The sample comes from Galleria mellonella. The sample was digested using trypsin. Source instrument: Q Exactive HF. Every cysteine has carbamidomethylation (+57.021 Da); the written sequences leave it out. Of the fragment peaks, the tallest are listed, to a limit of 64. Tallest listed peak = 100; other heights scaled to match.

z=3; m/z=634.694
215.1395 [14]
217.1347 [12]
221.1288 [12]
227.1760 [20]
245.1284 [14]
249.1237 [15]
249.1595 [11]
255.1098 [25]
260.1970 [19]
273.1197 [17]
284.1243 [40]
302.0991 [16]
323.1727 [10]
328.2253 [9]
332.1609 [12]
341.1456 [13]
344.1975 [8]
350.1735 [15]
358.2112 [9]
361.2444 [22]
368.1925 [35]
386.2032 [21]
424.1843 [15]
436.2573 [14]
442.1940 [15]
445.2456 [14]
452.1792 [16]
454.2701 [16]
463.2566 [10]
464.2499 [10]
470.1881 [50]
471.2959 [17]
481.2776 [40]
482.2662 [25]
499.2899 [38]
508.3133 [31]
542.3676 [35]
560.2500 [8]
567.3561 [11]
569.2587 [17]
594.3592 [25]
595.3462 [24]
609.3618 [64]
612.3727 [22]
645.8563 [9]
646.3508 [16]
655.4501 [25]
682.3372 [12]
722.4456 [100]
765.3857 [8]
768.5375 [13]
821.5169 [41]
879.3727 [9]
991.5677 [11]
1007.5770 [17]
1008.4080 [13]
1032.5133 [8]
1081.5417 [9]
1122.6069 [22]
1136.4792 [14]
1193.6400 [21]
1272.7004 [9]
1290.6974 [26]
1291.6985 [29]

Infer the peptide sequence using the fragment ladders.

The neutral mass calculated from the precursor m/z 634.694 and charge 3+ is 1901.060 Da.

y ladder from the C-terminus, baseline water + proton = 19.018:
y2 260.1970: +241.1792 = perhaps K + L/I (order unknown)
y3 361.2444: +101.0474 = T
y4 508.3133: +147.0689 = F
y5 609.3618: +101.0485 = T
y6 722.4456: +113.0838 = L/I
y7 821.5169: +99.0713 = V
y ion 1007.5770: +186.0601 = perhaps W, or A + D, or E + G (order unknown)
y ion 1122.6069: +115.0299 = D
y ion 1193.6400: +71.0331 = A
y ion 1290.6974: +97.0574 = P
Last y ion to whole peptide (MH+): 611.37 = a stretch of undetermined residues

Reading the b ions from the N-terminus, with a proton (1.007) as the start:
b2 227.1760: +226.1687 = maybe L/I + L/I
b ion 499.2899: +272.1139 = a stretch of undetermined residues
b ion 612.3727: +113.0828 = L/I

From these steps alone: [gap 226.1687][gap 272.1139]LPAD[gap 186.0601]VLTFT[gap 241.1792]. Leu and Ile weigh the same, so both are written L.

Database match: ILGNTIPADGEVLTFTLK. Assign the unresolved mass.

IL weighs 226.168, for the gap of 226.1687.
GNT weighs 272.112, for the gap of 272.1139.
GE weighs 186.064, for the gap of 186.0601.
LK weighs 241.179, for the gap of 241.1792.
Calculated mass 1901.051 Da; observed 1901.060 Da.

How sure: 99%
Annotation:
- 260.1970: y2+
- 361.2444: y3+
- 508.3133: y4+
- 609.3618: y5+
- 722.4456: y6+
- 821.5169: y7+
- 1007.5770: y9+
- 1122.6069: y10+
- 1193.6400: y11+
- 1290.6974: y12+
- 645.8563: y12++
- 227.1760: b2+
- 499.2899: b5+
- 612.3727: b6+
- 481.2776: b5-H2O+
- 482.2662: b5-NH3+
- 594.3592: b6-H2O+
- 595.3462: b6-NH3+
- 471.2959: a5+
- 215.1395: int(TI)
- 221.1288: int(TF-CO)
- 249.1237: int(TF)
- 255.1098: int(GNT-H2O)
- 273.1197: int(GNT)
- 284.1243: int(PAD)
- 302.0991: int(DGE)
- 332.1609: int(TFT-H2O)
- 341.1456: int(PADG)
- 350.1735: int(TFT)
- 386.2032: int(LGNT)
- 463.2566: int(LTFT)
- 470.1881: int(PADGE)
- 569.2587: int(PADGEV)
- 1291.6985: y12+ isotope